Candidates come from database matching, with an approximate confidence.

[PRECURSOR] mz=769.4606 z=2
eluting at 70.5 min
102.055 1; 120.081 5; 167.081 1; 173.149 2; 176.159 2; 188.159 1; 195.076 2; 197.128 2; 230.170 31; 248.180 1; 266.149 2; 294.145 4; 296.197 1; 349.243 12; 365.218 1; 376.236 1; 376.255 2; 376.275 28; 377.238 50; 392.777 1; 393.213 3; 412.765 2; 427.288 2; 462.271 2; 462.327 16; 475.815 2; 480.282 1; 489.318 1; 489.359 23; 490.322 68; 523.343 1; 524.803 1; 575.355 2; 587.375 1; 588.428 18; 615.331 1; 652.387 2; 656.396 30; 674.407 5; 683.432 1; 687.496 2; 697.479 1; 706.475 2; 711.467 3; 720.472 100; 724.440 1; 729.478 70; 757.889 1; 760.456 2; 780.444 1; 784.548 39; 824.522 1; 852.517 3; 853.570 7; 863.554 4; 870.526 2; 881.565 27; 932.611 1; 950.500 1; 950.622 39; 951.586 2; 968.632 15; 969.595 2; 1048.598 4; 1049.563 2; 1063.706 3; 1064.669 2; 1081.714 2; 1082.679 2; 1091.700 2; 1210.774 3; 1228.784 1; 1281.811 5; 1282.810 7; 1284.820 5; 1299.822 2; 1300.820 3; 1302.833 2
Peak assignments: 376.275 = y_1 +K(+229.16), 489.359 = y_2 +I, 588.428 = y_3 +V, 687.496 = y_4 +V, 784.548 = y_5 +P, 392.777 = y_5^2, 1048.598 = y_7 +PS(+79.97), 524.803 = y_7^2, 377.238 = b_1 +(+229.16)-F, 490.322 = b_2 +L, 587.375 = b_3 +P, 950.500 = b_6 +S(+79.97)PV, 1049.563 = b_7 +V, 853.570 = y_6-H3PO4, 427.288 = y_6-H3PO4^2, 950.622 = y_7-H3PO4, 475.815 = y_7-H3PO4^2, 1063.706 = y_8-H3PO4, 656.396 = b_4-H3PO4, 852.517 = b_6-H3PO4, 951.586 = b_7-H3PO4, 1064.669 = b_8-H3PO4, 349.243 = a_1, 462.327 = a_2, 720.472 = precursor-H3PO4^2, 760.456 = precursor-H2O^2, 197.128 = internal PV, 296.197 = internal PVV, 120.081 = immonium F, 230.170 = tag ion
What it could be:
  (+229.16)-FLPS(+79.97)PVVIK(+229.16) (0.99)
Molecular formula: C66[13C]8H123N12[15N]2O18P | Theoretical neutral mass: 1536.9086 Da | Mass error: -1.3 ppm | Bonds covered: 8 of 8 | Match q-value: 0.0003 | Precursor neutral mass: 1536.907 Da

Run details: The biological material was derived from Mus musculus. The peptides result from digestion with trypsin. The measurements were made on Orbitrap Fusion Lumos.